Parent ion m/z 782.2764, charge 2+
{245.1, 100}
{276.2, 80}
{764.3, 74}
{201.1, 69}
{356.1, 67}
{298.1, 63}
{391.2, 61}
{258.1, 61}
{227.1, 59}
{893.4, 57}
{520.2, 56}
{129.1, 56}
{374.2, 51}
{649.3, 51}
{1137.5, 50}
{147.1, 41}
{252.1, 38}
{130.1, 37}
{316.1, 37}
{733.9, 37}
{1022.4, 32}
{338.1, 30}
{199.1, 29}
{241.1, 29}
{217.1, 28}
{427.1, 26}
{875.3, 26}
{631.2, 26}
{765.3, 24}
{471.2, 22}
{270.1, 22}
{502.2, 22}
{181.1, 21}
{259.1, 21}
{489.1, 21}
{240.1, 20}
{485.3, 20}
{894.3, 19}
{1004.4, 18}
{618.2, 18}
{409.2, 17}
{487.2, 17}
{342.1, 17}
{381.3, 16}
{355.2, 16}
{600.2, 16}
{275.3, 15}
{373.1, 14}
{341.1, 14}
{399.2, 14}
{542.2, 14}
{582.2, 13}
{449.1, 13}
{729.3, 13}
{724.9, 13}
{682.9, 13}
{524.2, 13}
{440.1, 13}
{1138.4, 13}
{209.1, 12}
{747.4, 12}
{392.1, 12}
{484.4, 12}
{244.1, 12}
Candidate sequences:
* (-nh3)-QDAEDEEDEEDEK	0.99
PTMs: ammonia loss on the N-terminus | Bond coverage: 11 of 12 | Residues the ladder does not order: Q1-D2
Explained peaks:
{245.1, 100} "n/a"
{276.2, 80} "y2"
{764.3, 74} "y6"
{201.1, 69} "n/a"
{356.1, 67} "n/a"
{298.1, 63} "b3"
{391.2, 61} "y3"
{258.1, 61} "n/a"
{227.1, 59} "b2"
{893.4, 57} "y7"
{520.2, 56} "y4"
{129.1, 56} "y1-H2O"
{374.2, 51} "n/a"
{649.3, 51} "y5"
{1137.5, 50} "y9"
{147.1, 41} "y1"
{252.1, 38} "n/a"
{130.1, 37} "n/a"
{316.1, 37} "n/a"
{733.9, 37} "n/a"
{1022.4, 32} "y8"
{338.1, 30} "n/a"
{199.1, 29} "a2"
{241.1, 29} "n/a"
{217.1, 28} "n/a"
{427.1, 26} "b4"
{875.3, 26} "y7-H2O"
{631.2, 26} "n/a"
{765.3, 24} "y6 isotope"
{471.2, 22} "n/a"
{270.1, 22} "a3"
{502.2, 22} "y4-H2O"
{181.1, 21} "n/a"
{259.1, 21} "n/a"
{489.1, 21} "n/a"
{240.1, 20} "n/a"
{485.3, 20} "n/a"
{894.3, 19} "y7 isotope"
{1004.4, 18} "y8-H2O"
{618.2, 18} "n/a"
{409.2, 17} "b4-H2O"
{487.2, 17} "n/a"
{342.1, 17} "n/a"
{381.3, 16} "n/a"
{355.2, 16} "n/a"
{600.2, 16} "n/a"
{275.3, 15} "n/a"
{373.1, 14} "y3-H2O"
{341.1, 14} "n/a"
{399.2, 14} "a4"
{542.2, 14} "b5"
{582.2, 13} "n/a"
{449.1, 13} "n/a"
{729.3, 13} "n/a"
{724.9, 13} "n/a"
{682.9, 13} "n/a"
{524.2, 13} "b5-H2O"
{440.1, 13} "n/a"
{1138.4, 13} "y9 isotope"
{209.1, 12} "b2-H2O"
{747.4, 12} "n/a"
{392.1, 12} "y3 isotope"
{484.4, 12} "n/a"
{244.1, 12} "n/a"

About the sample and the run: Species sampled: Mus musculus. Note that the instrument was Orbitrap Fusion Lumos. Fragments were measured at unit resolution, so match them within 0.5 m/z.